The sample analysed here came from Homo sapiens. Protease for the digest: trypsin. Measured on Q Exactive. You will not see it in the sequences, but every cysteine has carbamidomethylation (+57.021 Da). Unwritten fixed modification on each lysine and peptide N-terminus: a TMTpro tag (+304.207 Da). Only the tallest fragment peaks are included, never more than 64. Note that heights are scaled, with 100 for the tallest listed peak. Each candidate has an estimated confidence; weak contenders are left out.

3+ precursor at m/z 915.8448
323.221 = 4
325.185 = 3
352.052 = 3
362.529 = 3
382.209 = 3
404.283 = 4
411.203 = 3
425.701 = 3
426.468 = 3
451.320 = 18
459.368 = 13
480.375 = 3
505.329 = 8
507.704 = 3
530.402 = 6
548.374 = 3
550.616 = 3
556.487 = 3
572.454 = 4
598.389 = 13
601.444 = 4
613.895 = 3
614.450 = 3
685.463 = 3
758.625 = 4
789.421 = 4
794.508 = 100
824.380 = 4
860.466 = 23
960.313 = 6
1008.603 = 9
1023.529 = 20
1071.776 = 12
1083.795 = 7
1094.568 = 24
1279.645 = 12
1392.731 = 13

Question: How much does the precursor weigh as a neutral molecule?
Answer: 2744.513 Da. Working: subtract the proton mass 1.00728 from the m/z, then multiply by 3.

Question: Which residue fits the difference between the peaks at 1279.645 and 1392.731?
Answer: The residue mass of leucine or isoleucine (L/I) is 113.084, which matches the gap of 113.086.

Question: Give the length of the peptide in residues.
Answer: 19 amino acid residues.

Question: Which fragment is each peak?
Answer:
- 451.320: y1
- 598.389: y2
- 794.508: y4
- 1008.603: y6
- 404.283: b1
- 505.329: b2
- 860.466: b5
- 1023.529: b6
- 1094.568: b7
- 1279.645: b9
- 1392.731: b10

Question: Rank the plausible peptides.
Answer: VTPEEYAGQITLMDVPVFK
Posterior probability: 0.90
Lower-ranked matches: none close

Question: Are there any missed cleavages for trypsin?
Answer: Count: 0.

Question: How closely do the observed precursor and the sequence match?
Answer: Calc. m/z 915.8391, error +6.2 ppm.

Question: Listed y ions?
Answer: y1, y2, y4 and y6.